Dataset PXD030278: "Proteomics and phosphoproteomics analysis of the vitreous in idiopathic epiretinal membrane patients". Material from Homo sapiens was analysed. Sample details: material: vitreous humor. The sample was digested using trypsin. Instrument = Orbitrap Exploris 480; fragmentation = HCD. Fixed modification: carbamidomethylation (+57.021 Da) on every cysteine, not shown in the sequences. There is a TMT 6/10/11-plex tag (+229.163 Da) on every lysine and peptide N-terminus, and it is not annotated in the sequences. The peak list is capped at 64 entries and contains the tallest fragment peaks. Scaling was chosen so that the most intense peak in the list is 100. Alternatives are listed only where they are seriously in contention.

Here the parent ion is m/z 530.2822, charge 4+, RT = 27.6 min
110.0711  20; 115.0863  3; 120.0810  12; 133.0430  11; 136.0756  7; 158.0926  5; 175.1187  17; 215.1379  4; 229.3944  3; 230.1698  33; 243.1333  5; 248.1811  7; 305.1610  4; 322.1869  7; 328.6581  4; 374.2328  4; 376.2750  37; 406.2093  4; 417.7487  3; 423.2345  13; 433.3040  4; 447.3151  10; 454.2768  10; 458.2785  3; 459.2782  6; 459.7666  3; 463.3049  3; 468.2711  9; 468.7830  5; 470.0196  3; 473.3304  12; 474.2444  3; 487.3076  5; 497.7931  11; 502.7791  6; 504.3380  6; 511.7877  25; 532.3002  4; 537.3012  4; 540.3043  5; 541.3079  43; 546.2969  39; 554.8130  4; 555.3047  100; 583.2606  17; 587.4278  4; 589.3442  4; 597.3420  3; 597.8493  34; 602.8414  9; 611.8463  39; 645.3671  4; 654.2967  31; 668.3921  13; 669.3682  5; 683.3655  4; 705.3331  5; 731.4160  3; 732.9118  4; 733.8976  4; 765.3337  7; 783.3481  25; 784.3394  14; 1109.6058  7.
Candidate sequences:
* KCSTSSLLEACTFR - very strong
Elemental formula: C84[13C]8H154N22[15N]2O28S2
Calculated monoisotopic mass: 2117.1015 Da
Precursor error: -0.8 ppm
Explained intensity: 60%
Cleavages seen: 13 of 13
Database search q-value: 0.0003
Residues whose order the peaks leave open: none
Peaks accounted for: b6 2+ = 555.3047 | b7 2+ = 611.8463 | b6-H2O 2+ = 546.2969 | tag ion = 230.1698 | y5 = 654.2967 | y6 = 783.3481 | b5 2+ = 511.7877 | y4 = 583.2606 | y1 = 175.1187 | b8 2+ = 668.3921 | y3 = 423.2345 | immonium F = 120.0810 | immonium C(cam) = 133.0430 | b4 2+ = 468.2711 | b7-H2O 2+ = 602.8414 | y6-H2O = 765.3337 | y2 = 322.1869 | b6 = 1109.6058 | b5-H2O 2+ = 502.7791 | internal-LE = 243.1333 | y1-NH3 = 158.0926 | internal-LE-CO = 215.1379 | y2-NH3 = 305.1610 | b2 2+ = 374.2328 | b1 = 587.4278 | b9 2+ = 732.9118 | y3-NH3 = 406.2093 | b3 2+ = 417.7487